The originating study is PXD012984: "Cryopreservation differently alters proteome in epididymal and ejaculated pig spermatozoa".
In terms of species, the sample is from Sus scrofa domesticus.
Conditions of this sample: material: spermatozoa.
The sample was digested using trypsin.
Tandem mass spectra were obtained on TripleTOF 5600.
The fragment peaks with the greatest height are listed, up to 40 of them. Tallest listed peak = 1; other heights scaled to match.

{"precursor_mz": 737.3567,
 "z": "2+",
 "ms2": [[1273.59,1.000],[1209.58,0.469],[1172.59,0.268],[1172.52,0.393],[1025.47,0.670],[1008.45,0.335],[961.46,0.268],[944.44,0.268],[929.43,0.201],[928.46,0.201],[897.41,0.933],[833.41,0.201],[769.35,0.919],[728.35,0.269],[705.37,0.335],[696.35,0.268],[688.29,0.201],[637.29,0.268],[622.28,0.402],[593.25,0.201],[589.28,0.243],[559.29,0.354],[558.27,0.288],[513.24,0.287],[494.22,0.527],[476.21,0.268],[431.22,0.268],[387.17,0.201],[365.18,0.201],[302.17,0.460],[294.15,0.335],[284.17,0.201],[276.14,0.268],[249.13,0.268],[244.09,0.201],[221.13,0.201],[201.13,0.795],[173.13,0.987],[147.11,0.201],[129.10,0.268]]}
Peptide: TVTFQQFQEAM(ox)K (confident)
Mods: oxidation on M11
Formula: C65H100N16O21S
Theoretical neutral mass: 1472.6970 Da
Bond coverage: 10 of 11
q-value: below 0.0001
From protein: Tubulin polymerization promoting protein family member 2 (TPPP2, A0A8D0QLY7)
Protein positions: 64-75
Organism: Sus scrofa
Marked peaks: y1-H2O 129.10 | y1 147.11 | a2 173.13 | b2 201.13 | internal TF-CO 221.13 | internal TF 249.13 | y2-H2O 276.14 | b3-H2O 284.17 | y2 294.15 | b3 302.17 | y3 365.18 | b4-H2O 431.22 | y4-H2O 476.21 | y4 494.22 | y8^2+ 513.24 | b5-H2O 559.29 | y5 622.28 | y10^2+ 637.29 | b6 705.37 | p-H2O^2+ 728.35 | y6 769.35 | y7-CH4SO 833.41 | y7 897.41 | y8-NH3 1008.45 | y8 1025.47 | y9 1172.52 | y10 1273.59